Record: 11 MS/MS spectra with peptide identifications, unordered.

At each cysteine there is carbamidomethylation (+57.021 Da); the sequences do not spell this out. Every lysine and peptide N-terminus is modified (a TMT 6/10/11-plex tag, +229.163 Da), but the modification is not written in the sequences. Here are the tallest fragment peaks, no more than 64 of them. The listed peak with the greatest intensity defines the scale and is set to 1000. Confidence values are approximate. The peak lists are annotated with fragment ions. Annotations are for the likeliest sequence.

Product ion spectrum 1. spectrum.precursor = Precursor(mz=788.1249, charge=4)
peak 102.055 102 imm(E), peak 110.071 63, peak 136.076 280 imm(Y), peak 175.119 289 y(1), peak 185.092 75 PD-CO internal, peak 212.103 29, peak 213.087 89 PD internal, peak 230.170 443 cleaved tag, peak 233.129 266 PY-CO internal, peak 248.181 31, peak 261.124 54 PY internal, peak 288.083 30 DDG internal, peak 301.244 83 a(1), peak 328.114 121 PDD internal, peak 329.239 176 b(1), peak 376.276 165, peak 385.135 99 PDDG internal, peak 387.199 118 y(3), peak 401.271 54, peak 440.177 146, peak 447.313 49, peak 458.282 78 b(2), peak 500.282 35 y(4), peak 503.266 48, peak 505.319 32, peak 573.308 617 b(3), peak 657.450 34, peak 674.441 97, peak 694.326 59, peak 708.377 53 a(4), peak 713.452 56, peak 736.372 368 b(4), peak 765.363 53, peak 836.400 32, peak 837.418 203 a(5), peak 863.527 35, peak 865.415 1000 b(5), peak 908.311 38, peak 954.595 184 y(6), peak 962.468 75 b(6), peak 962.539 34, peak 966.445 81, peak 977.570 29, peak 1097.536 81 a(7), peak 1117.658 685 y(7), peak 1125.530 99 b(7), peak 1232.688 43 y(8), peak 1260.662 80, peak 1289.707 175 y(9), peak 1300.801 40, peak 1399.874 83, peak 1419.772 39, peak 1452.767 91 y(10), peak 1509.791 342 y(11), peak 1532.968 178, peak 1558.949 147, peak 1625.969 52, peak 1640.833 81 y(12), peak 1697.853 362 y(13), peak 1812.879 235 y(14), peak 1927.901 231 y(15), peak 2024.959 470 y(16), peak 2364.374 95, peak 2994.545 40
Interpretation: VEDYEPYPDDGMGYGDYPKLPDR
Est. probability: 0.99
Precursor neutral mass: 3148.470 Da

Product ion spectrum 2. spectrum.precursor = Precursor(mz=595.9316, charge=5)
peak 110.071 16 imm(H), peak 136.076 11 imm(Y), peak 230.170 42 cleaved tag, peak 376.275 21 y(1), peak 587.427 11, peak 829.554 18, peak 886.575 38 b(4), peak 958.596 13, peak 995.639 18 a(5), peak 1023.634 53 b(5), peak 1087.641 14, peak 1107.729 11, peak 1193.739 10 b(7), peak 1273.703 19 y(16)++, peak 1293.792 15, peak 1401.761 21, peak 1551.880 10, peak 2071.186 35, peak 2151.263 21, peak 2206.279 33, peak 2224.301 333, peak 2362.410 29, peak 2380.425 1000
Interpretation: EAVKHIGYDDSSKGFDYK
Est. probability: 0.90
Precursor neutral mass: 2974.622 Da

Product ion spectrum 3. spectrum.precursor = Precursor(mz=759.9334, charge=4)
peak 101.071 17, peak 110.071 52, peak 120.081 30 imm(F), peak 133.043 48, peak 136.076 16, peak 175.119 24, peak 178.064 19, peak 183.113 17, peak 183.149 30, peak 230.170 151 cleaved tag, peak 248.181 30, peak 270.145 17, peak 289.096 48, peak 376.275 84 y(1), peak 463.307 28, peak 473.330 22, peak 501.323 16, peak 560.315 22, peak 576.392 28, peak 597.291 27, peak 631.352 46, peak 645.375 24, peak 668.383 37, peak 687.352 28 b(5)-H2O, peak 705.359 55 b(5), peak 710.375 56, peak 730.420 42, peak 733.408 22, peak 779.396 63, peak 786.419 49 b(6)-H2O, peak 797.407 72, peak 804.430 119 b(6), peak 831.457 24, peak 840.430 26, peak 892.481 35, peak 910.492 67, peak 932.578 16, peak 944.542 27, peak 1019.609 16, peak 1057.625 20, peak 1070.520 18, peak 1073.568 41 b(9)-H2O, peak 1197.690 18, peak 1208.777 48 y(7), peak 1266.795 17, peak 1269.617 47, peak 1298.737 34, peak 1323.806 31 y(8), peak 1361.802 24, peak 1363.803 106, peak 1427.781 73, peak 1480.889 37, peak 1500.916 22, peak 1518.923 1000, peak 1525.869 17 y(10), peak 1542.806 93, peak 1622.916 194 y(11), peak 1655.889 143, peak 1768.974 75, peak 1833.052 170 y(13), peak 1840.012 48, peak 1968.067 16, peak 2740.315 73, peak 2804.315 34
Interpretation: TGESTVLSSIPLPSDDFKGTGIK
Est. probability: 0.90
Precursor neutral mass: 3035.704 Da

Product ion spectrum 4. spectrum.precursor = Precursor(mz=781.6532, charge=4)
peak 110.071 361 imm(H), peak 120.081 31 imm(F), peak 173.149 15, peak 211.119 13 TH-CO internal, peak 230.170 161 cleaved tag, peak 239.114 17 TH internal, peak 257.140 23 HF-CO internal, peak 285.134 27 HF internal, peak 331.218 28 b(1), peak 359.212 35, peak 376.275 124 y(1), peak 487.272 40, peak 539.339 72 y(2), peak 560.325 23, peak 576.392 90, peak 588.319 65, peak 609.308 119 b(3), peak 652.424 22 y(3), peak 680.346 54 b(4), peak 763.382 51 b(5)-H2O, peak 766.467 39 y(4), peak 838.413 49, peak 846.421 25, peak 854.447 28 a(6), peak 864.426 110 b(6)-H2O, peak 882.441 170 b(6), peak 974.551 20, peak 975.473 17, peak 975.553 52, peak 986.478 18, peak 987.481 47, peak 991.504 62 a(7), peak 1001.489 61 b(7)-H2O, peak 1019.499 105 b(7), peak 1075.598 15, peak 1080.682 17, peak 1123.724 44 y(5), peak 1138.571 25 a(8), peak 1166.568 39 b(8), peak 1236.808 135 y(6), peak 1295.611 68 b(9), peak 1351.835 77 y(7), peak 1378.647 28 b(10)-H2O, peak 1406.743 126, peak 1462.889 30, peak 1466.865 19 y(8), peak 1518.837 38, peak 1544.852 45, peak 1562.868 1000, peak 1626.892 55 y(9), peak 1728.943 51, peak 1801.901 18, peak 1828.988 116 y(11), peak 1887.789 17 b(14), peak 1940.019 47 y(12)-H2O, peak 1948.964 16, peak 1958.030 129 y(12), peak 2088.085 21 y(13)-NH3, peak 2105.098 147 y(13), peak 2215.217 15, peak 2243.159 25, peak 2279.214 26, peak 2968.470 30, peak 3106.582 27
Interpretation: TYDATTHFETTCDDIKNIYK
Est. probability: 0.99
Precursor neutral mass: 3122.584 Da

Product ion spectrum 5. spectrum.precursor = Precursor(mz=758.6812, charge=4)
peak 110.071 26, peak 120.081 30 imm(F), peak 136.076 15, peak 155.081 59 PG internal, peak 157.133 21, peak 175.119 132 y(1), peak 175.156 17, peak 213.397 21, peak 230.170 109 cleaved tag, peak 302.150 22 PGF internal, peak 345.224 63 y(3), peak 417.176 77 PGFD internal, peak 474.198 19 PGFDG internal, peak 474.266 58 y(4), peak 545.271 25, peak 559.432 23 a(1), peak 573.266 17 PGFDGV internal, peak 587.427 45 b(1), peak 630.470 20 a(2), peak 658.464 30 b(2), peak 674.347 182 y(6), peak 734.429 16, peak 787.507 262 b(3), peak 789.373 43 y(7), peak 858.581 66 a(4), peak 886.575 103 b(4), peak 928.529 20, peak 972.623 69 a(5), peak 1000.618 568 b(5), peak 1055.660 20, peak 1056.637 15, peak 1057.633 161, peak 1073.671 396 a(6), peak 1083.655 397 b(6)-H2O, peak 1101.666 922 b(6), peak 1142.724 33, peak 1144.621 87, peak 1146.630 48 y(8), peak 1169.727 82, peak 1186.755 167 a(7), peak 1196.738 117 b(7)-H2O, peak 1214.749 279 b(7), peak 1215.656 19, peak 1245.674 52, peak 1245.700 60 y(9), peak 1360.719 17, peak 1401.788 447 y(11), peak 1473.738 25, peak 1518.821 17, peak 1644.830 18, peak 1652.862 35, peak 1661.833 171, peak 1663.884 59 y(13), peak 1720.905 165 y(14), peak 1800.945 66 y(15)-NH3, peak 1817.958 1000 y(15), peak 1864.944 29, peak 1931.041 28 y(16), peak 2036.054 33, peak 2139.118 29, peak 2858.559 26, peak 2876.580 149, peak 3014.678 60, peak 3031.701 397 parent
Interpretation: KAEVNTIPGFDGVVKDAEEAVR
Est. probability: 0.99
Precursor neutral mass: 3030.696 Da

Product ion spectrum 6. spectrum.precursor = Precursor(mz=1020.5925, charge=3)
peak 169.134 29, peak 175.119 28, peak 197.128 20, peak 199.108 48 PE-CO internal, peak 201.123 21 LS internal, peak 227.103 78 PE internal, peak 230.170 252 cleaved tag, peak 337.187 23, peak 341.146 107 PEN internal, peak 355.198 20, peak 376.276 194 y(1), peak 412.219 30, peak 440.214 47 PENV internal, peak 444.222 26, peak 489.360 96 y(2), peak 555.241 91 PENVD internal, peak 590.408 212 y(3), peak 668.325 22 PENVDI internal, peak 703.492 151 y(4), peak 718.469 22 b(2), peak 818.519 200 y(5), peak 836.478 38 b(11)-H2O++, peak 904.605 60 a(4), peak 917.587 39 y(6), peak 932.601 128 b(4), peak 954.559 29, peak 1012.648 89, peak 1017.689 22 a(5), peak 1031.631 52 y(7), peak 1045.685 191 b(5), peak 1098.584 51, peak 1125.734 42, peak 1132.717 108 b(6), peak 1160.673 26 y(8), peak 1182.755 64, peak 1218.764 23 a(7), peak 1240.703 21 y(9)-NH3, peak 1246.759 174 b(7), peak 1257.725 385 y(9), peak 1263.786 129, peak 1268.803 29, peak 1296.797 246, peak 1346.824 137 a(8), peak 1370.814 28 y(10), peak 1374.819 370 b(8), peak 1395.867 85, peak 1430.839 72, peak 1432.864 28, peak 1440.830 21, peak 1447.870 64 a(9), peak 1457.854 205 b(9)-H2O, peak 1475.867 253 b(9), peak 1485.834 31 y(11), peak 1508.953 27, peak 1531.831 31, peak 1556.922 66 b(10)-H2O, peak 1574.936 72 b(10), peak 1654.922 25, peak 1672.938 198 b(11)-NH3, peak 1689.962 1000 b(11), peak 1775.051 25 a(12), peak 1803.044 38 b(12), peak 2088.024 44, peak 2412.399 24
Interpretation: MKTILSNQTVDIPENVDITLK
Est. probability: 0.99
Precursor neutral mass: 3058.756 Da

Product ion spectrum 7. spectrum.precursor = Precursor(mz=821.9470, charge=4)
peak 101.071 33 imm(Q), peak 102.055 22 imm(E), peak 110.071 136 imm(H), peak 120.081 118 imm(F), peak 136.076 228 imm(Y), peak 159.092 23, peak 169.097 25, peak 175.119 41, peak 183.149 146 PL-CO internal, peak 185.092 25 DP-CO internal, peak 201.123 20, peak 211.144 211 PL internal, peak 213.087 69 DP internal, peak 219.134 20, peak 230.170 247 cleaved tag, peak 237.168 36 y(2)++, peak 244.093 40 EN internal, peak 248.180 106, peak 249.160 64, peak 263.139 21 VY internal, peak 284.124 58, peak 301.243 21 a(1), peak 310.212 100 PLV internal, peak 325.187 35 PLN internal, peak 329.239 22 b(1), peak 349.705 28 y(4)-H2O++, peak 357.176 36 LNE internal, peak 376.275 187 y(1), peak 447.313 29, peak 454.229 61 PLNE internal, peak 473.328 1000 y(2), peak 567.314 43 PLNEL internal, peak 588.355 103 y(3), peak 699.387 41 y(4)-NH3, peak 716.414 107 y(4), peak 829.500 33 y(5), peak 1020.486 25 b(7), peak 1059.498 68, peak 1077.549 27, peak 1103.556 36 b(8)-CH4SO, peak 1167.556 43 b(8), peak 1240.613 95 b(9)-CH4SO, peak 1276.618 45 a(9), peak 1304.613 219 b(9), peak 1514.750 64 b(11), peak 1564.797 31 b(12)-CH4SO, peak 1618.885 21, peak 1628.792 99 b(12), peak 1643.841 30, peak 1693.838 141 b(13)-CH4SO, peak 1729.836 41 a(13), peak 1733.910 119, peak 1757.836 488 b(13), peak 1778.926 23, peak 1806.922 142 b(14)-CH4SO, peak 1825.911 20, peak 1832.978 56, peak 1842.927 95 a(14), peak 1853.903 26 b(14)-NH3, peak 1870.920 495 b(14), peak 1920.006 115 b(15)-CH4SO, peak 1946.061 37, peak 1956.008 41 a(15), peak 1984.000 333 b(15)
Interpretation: VVSM(ox)DENFHPLNELIPLVYIQDPK
Est. probability: 0.99
Precursor neutral mass: 3283.759 Da

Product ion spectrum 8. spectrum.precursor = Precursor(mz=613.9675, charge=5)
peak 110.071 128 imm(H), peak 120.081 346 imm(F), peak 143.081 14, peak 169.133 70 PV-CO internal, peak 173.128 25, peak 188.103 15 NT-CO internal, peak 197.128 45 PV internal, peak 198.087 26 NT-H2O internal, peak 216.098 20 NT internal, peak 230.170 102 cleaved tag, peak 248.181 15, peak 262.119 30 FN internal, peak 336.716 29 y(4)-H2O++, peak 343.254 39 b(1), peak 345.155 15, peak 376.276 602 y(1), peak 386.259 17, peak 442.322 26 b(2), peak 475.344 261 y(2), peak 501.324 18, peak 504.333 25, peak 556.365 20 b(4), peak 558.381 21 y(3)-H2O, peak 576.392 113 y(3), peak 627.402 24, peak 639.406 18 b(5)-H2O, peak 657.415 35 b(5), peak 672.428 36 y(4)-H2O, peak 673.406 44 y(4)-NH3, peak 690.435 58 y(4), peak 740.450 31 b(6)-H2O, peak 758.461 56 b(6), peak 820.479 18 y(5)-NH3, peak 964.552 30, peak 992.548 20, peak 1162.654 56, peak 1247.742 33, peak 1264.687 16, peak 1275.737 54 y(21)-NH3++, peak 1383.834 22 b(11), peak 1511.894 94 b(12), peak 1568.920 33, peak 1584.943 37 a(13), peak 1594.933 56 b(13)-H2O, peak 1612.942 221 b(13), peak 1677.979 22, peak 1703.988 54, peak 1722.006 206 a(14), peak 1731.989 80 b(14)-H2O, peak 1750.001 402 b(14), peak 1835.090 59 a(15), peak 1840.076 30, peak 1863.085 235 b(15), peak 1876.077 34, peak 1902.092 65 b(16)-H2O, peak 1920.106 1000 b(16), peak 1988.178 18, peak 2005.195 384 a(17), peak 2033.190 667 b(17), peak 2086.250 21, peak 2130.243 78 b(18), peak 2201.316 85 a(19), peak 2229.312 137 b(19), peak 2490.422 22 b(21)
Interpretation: LVGGTTPGKGGQTHLGLPVFNTVK
Est. probability: 0.99
Precursor neutral mass: 3064.801 Da

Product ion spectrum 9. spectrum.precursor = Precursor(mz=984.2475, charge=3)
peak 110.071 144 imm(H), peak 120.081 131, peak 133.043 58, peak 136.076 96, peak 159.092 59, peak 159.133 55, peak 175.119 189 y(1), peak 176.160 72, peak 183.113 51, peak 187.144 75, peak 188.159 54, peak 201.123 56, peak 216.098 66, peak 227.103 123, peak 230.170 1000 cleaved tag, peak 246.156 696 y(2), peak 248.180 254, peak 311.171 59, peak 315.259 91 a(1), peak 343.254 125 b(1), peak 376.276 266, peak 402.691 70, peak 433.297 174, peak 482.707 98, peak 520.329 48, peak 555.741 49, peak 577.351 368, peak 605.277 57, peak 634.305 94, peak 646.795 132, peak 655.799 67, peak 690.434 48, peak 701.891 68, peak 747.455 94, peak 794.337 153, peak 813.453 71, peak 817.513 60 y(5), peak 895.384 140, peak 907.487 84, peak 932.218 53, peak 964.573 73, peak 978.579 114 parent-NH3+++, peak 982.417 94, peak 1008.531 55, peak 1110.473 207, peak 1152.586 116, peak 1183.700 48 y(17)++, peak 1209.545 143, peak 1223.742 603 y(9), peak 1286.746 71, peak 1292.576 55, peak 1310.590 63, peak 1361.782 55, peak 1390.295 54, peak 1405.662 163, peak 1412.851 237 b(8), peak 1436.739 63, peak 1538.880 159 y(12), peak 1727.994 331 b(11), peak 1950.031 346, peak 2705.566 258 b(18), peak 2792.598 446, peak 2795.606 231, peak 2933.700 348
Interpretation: LQNEILKDLSDGIHVVKDAR
Est. probability: 0.90
Precursor neutral mass: 2949.721 Da

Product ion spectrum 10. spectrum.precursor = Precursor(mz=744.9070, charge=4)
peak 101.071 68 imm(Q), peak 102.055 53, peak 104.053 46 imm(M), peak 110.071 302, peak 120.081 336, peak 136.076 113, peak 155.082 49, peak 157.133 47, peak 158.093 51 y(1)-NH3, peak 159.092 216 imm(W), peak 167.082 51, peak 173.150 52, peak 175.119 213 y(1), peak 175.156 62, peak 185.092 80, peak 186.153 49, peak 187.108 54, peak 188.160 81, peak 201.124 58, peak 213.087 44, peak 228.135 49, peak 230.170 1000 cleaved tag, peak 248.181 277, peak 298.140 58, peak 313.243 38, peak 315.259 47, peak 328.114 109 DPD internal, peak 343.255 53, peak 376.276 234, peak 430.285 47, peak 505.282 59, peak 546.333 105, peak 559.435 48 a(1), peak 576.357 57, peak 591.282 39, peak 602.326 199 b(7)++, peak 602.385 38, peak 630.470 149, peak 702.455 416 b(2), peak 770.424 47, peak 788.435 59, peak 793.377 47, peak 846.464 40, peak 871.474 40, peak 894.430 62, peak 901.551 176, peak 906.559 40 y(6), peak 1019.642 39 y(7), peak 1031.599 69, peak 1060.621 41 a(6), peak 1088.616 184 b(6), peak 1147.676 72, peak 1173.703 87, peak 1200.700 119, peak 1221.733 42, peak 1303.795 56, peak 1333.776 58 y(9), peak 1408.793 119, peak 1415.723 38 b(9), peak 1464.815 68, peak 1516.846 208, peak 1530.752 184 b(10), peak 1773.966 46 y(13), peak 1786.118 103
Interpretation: KDPTGMDPDDIWQLSSSLKR
Est. probability: 0.90
Precursor neutral mass: 2975.599 Da

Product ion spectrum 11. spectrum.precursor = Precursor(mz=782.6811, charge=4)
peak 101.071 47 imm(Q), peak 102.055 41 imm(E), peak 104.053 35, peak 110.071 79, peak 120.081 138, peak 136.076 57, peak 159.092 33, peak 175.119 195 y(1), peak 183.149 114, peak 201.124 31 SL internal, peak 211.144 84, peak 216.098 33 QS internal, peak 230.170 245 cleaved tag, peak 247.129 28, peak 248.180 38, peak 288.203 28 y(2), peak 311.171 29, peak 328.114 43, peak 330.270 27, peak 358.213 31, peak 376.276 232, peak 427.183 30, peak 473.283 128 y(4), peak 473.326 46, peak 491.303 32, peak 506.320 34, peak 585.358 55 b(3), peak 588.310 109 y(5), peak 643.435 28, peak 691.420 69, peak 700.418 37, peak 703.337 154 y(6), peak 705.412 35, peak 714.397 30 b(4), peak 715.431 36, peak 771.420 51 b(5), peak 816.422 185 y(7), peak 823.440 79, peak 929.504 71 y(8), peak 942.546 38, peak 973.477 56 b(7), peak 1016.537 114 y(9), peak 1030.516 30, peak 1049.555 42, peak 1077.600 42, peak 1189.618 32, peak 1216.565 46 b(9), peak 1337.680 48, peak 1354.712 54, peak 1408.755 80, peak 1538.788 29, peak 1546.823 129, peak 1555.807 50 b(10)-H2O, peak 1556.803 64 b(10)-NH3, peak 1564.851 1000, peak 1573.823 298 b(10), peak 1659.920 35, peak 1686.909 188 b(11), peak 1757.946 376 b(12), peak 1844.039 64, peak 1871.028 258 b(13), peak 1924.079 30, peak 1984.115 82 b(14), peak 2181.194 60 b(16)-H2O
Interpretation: LNQEGSDNEKIALLQSLLDDANLR
Est. probability: 0.99
Precursor neutral mass: 3126.695 Da

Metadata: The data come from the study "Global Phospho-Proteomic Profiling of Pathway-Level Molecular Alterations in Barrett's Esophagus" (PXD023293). Biological source: Homo sapiens. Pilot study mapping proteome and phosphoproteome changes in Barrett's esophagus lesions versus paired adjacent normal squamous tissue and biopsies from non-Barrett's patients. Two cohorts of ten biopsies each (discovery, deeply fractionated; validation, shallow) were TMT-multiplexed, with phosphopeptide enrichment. Proteins were proteolysed with trypsin. Analysis was carried out on Q Exactive HF-X. The software merged each recognised isotope cluster into one peak at charge 1.